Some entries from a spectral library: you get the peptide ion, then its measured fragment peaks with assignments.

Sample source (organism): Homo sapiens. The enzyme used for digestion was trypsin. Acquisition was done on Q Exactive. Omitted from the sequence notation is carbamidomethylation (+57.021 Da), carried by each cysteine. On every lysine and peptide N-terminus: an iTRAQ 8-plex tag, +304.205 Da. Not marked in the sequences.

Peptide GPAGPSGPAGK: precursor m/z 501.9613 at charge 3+
(101.071 246)
(102.056 224)
(127.087 2487)
(128.062 183)
(129.102 228)
(130.069 178)
(130.087 157)
(132.069 177)
(139.087 444)
(141.093 1626)
(141.103 1327)
(143.100 2070)
(143.110 188)
(145.100 1893)
(145.110 988)
(146.096 541)
(147.109 925)
(153.107 206)
(154.047 177)
(155.082 3738)
(157.097 534)
(158.081 1543)
(158.092 232)
(159.105 952)
(160.088 10000)
(161.111 1426)
(162.095 8892)
(162.106 183)
(163.111 1252)
(165.117 209)
(166.101 175)
(167.082 961)
(169.098 796)
(172.108 160)
(175.119 1223)
(176.115 437)
(189.115 258)
(191.121 230)
(194.125 219)
(201.183 4033)
(203.118 890)
(203.184 1509)
(205.190 247)
(215.121 210)
(219.192 2527)
(221.195 872)
(223.201 381)
(224.104 1691) int(GPS-18)
(226.118 418) int(PAG)
(230.146 1331)
(231.111 173)
(241.101 470)
(242.113 247) int(GPS)
(243.117 423)
(255.086 492)
(255.146 626)
(258.128 430)
(265.664 486)
(272.172 153)
(290.154 550)
(295.140 191)
(302.151 609)
(303.198 2073)
(305.210 1224) cleaved tag
(307.187 478)
(336.700 172)
(338.718 1024) y4^2+
(341.694 657)
(343.209 1372)
(361.189 231)
(361.230 476)
(362.231 6411) b1
(377.214 1006)
(451.315 2308) y1
(458.234 820)
(459.285 658) b2
(507.336 203)
(508.337 5376) y2
(530.322 2500) b3
(579.375 2069) y3
(587.343 3792) b4
(605.391 2325)
(613.356 656)
(630.277 726)
(676.429 1127) y4
(682.382 1412)
(700.398 858)
(701.316 1124)
(733.452 544) y5
(743.437 424) a6
(753.417 164) b6-18
(771.421 371) b6
(800.457 252) a7
(810.437 543) b7-18
(820.475 185) y6
(828.447 2000) b7
(848.384 249)
(871.490 248)
(899.500 156)
(1005.991 521)
Estimated confidence: high, 90%

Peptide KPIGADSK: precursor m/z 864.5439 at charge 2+
(101.088 257)
(103.088 589)
(110.072 283)
(132.069 192)
(139.086 1254)
(141.093 2952)
(141.103 646)
(143.082 191)
(143.100 4544)
(144.096 188)
(145.100 3171)
(145.109 2906)
(147.109 2561)
(149.116 827)
(157.096 238)
(158.081 709)
(158.092 204)
(159.104 1029)
(160.088 4164)
(161.110 1386)
(162.095 5667)
(163.098 6154)
(163.111 1459)
(165.118 212)
(166.102 256)
(170.100 467)
(173.111 184)
(175.119 1232)
(183.150 457)
(187.127 186)
(188.110 301)
(188.151 567)
(201.183 10000)
(202.184 660)
(203.184 3544)
(205.190 1081)
(219.193 4706)
(221.194 2122)
(223.200 529)
(233.132 189)
(304.228 1374)
(305.209 3322) cleaved tag
(321.200 623)
(322.235 518)
(323.220 1258)
(362.229 571)
(369.257 336)
(376.244 318)
(388.284 954)
(404.277 276)
(418.294 613)
(433.305 186) y1-18
(451.315 1913) y1
(454.229 625) int(PIGAD)
(491.331 182)
(517.313 616)
(519.325 2106)
(537.341 326)
(538.347 5215) y2
(561.323 183)
(563.247 197)
(588.380 217)
(616.385 180)
(632.351 179)
(653.371 1001) y3
(687.365 224)
(695.863 193)
(696.354 186)
(703.362 232)
(703.870 534)
(709.508 1275) a1
(710.391 202)
(736.504 733)
(737.507 8904) b1
(754.435 289)
(754.947 272)
(755.443 899)
(756.431 237)
(763.505 213)
(773.389 209)
(781.436 949) y5
(845.457 198)
(856.462 179)
(947.628 198)
(973.553 825) y7-18
(988.442 554)
(990.571 216)
(991.570 4794) y7
(1101.512 224)
(1102.543 194)
(1119.666 208)
(1190.721 907) b6
(1203.663 220)
(1205.671 789)
(1272.139 188)
(1291.691 195)
(1405.747 297)
(1423.876 1857)
(1425.850 218)
(1581.965 197)
Estimated confidence: high, 95%

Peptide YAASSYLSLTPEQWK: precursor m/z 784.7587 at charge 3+
(101.071 1008) Imm-Q
(102.055 1928) Imm-E
(110.072 6933)
(129.102 780)
(130.065 716)
(133.043 672)
(136.076 6842) Imm-Y
(139.087 1711)
(141.093 1967)
(141.102 1909)
(143.100 3656)
(145.100 3265)
(145.110 1770)
(147.108 3006)
(149.117 1296)
(155.081 1643)
(156.077 869)
(157.097 925)
(159.092 1908) Imm-W
(159.104 999)
(160.088 993)
(161.111 950)
(162.095 1046)
(163.098 2158)
(163.111 1105)
(165.118 843)
(167.081 941)
(169.133 2458)
(171.113 884)
(173.128 652)
(175.119 1629)
(183.113 1049)
(183.149 2045)
(185.092 749)
(197.128 1088)
(199.108 1626)
(201.123 1379)
(201.183 10000)
(203.184 3544)
(205.191 2145)
(211.144 1770)
(213.087 692)
(217.134 1297)
(219.193 6534)
(221.194 2278)
(223.201 1487)
(224.102 957)
(227.102 1991)
(229.118 738)
(235.120 1068)
(237.122 820)
(242.113 1928)
(245.129 1032)
(253.129 850)
(259.091 872)
(305.209 2839) cleaved tag
(323.221 1544)
(340.187 1911)
(355.162 1267)
(374.231 727)
(374.696 832)
(411.225 1253)
(418.295 1053)
(433.265 961)
(434.253 1762)
(440.281 1403) a1
(451.315 6852) y1
(452.327 804)
(458.245 778)
(465.236 870)
(468.277 1667) b1
(486.234 1043)
(508.341 856)
(539.309 1533) b2
(548.372 631)
(563.295 1054)
(571.334 799)
(592.820 631)
(610.349 1304) b3
(620.314 1002)
(633.411 2278)
(635.401 3148)
(637.395 1801) y2
(657.343 2175)
(663.400 1005)
(668.924 1074)
(697.379 976) b4
(706.876 1084)
(724.410 689)
(748.413 982)
(766.399 2407) b5-18
(771.399 2248)
(820.936 787)
(862.459 803)
(929.461 1007) b6-18
(947.473 1385) b6
(991.549 2155) y5
(1010.499 661)
(1060.561 834) b7
(1129.578 1184) b8-18
Estimated confidence: very high, 99%

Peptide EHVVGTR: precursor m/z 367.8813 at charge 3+
(101.024 109)
(102.055 991) Imm-E
(104.087 106)
(110.072 10000) Imm-H
(112.087 425) Imm-R-17
(124.039 107)
(130.050 104)
(130.098 194)
(131.081 107) int(GT-28)
(132.069 217)
(139.087 347)
(141.093 531)
(141.102 215)
(143.100 560)
(144.077 175)
(145.100 781)
(145.110 265)
(147.109 480)
(149.117 245)
(152.035 108)
(152.609 105)
(153.108 3628)
(156.077 257)
(156.593 255)
(157.097 203) int(VG)
(157.109 217) y1-18
(158.081 445)
(158.093 1348) y1-17
(159.076 266) int(GT)
(159.105 470)
(160.088 2327)
(161.110 651)
(162.094 3049)
(162.105 112)
(163.111 719)
(164.118 175)
(166.061 167)
(167.126 239)
(170.045 290)
(171.149 403)
(173.621 256)
(175.119 3508) y1
(176.104 103)
(181.109 247)
(181.637 298)
(183.113 224)
(188.151 196)
(192.077 259)
(199.071 213)
(200.140 185)
(201.123 111)
(201.183 1577)
(203.183 514)
(205.190 1193)
(209.104 707)
(209.140 542) int(HV-28)
(219.193 1103)
(221.103 189)
(221.195 240)
(223.201 1053)
(237.135 173) int(HV)
(249.098 167)
(252.146 252)
(254.124 339)
(259.141 247) y2-17
(263.155 410)
(272.162 209)
(278.124 168)
(286.159 1354) b2^2+
(295.151 359)
(297.702 278)
(298.152 283)
(299.089 167)
(304.225 316)
(305.210 287) cleaved tag
(312.178 583)
(316.161 663) y3-17
(323.219 1757)
(333.188 944) y3
(351.201 171)
(364.246 187)
(366.185 160)
(374.233 213)
(383.215 1785)
(404.279 108)
(406.258 420) a1
(415.229 313) y4-17
(432.256 2454) y4
(434.252 4429) b1
(451.317 271)
(482.283 609)
(531.326 1108) y5
(543.313 321) a2
(571.313 771) b2
(593.309 369)
(611.329 217)
(621.299 450)
(798.376 183)
Estimated confidence: high, 95%

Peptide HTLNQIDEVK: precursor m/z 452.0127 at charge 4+
(101.071 2222) Imm-Q
(102.055 2630) Imm-E
(110.072 8318) Imm-H
(129.066 586)
(129.102 1309)
(130.086 780)
(132.077 554)
(136.076 1945)
(139.087 1528)
(141.093 2236)
(141.102 1169)
(143.100 3539)
(145.100 3754)
(145.109 2270)
(147.108 2531)
(149.116 1443)
(153.108 6979)
(156.077 706)
(157.097 573)
(158.081 588)
(159.104 938)
(160.088 2329)
(161.111 1315)
(162.095 2058)
(163.098 3009)
(163.111 2003)
(165.118 749)
(175.120 1142)
(183.113 1010)
(185.056 844)
(187.144 743)
(197.128 567)
(201.183 10000)
(203.184 3374)
(205.190 2495)
(215.121 1596)
(219.193 6235)
(221.194 2290)
(221.638 1566) b1^2+
(223.200 1195)
(226.082 608)
(229.118 631)
(243.109 1256)
(245.077 1640)
(249.159 687)
(250.149 583)
(263.157 1927) b2-18^2+
(272.161 3688) b2^2+
(294.691 1129)
(305.209 4001) cleaved tag
(305.700 1462)
(311.175 539)
(314.705 772)
(319.698 1453) b3-18^2+
(323.220 707)
(328.703 1161) b3^2+
(362.230 694)
(363.217 620)
(369.258 606)
(371.727 803)
(376.247 1920)
(376.720 1528) b4-18^2+
(385.233 1130)
(385.725 4873) b4^2+
(388.244 690)
(394.238 3961)
(394.735 1185)
(404.278 798)
(414.274 1146) a1
(418.293 2519)
(432.239 536)
(433.268 5386)
(435.758 891)
(440.279 3070)
(440.749 1193) b5-18^2+
(441.237 1287) b5-17^2+
(442.267 2618) b1
(449.755 6164) b5^2+
(450.315 753)
(496.269 657)
(499.289 935)
(516.818 1011)
(518.358 791)
(525.308 953) b2-18
(543.315 805) b2
(546.354 1903)
(547.349 604)
(550.387 1146) y2
(552.362 546)
(555.299 740) b7-17^2+
(563.811 988) b7^2+
(565.365 1307)
(566.354 639)
(599.366 552)
(638.386 730) b3-18
(656.399 1093) b3
(674.411 1972)
(694.404 907)
(770.441 1833) b4
(898.501 716) b5
Estimated confidence: very high, 99%